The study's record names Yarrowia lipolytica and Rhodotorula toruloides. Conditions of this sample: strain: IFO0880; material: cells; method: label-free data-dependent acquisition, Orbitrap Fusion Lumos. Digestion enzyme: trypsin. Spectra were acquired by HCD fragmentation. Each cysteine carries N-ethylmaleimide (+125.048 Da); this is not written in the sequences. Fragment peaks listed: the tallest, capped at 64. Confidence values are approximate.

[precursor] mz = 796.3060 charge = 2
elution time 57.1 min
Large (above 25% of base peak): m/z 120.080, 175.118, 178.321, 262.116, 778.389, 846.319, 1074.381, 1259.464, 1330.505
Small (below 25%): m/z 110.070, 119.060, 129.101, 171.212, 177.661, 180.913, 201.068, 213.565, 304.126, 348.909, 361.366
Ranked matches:
  FNAGQCCCAGSR, probability 90%
Chemical formula: C64H94N20O22S3
Monoisotopic mass: 1590.6014 Da
Mass error: -2.5 ppm
Backbone bonds with an ion: 5 of 11
Specificity: one end was not made by the enzyme
Identified fragments: 1074.381 is y7, 1330.505 is y10, 1259.464 is y9, 120.080 is Imm-F, 262.116 is b2, 846.319 is y6, 175.118 is y1